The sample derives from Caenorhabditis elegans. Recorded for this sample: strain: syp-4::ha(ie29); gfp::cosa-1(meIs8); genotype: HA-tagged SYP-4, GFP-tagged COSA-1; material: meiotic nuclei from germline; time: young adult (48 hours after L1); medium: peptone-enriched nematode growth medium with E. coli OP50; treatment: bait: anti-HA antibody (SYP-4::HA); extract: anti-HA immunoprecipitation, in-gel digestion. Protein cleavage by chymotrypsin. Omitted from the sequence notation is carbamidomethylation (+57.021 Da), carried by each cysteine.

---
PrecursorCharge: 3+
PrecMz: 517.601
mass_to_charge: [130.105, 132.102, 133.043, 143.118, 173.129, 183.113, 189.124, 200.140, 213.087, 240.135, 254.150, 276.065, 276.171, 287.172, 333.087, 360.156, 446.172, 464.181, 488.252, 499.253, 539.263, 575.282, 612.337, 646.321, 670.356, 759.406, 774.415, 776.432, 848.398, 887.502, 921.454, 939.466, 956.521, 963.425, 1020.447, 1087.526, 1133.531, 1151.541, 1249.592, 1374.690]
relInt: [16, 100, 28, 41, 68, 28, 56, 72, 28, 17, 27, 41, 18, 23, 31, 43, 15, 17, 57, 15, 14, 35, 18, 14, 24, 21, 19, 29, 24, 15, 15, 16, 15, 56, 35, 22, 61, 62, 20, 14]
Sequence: ISAKPDFKSICDGL - 0.99
Modified residues: only the fixed ones
Elemental formula: C68H111N17O22S
Monoisotopic mass: 1549.7810 Da
Share of listed intensity explained: 72%
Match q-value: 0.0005
From protein: Probable arginine kinase F46H5.3 (F46H5.3, Q10454)
Protein's organism: Caenorhabditis elegans
Precursor neutral mass: 1549.781 Da
Residues the ladder does not order: I1-K4, P5-D6, S9-I10, C11-D12
Marked peaks: y1 = 132.10 | internal-AK = 200.14 | a2 = 173.13 | y10 = 1151.54 | y10-18 = 1133.53 | internal-KPDF = 488.25 | y2 = 189.12 | internal-PDF = 360.16 | internal-CD = 276.07 | internal-PDFKS = 575.28 | internal-CDG = 333.09 | internal-PD = 213.09 | b2-18 = 183.11 | immonium C(cam) = 133.04 | b3-18 = 254.15 | internal-SAK = 287.17 | b7 = 759.41 | b6 = 612.34 | internal-FK = 276.17 | y4 = 464.18 | y8 = 939.47 | b8 = 887.50 | y4-18 = 446.17 | y8-18 = 921.45 | b9-18 = 956.52